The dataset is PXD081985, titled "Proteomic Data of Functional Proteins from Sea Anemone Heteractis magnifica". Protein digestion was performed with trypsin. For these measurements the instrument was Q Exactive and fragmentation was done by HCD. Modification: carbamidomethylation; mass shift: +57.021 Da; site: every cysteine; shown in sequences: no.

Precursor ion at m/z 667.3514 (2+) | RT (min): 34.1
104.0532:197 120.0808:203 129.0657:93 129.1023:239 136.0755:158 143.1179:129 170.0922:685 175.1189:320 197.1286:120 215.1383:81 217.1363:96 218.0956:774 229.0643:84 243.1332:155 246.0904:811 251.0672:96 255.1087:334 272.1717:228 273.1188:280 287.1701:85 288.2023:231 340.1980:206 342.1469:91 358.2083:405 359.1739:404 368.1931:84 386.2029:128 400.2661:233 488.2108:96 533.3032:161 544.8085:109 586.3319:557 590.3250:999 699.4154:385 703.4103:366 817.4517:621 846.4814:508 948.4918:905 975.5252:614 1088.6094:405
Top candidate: AGSGIMNLGGSLTR
How sure: almost certain, 99%
Could also be: none found
Modifications: none; Precursor error: +4.7 ppm; Intensity explained: 42%; Residues the ladder does not order: A1-G2, S3-G4, G10-T13
Assignments: 104.0532 [imm M]; 129.0657 [b2]; 175.1189 [y1]; 255.1087 [b4-H2O]; 273.1188 [b4]; 358.2083 [a5]; 359.1739 [int(IMN)]; 368.1931 [b5-H2O]; 386.2029 [b5]; 533.3032 [y5]; 590.3250 [y6]; 703.4103 [y7]; 817.4517 [y8]; 948.4918 [y9]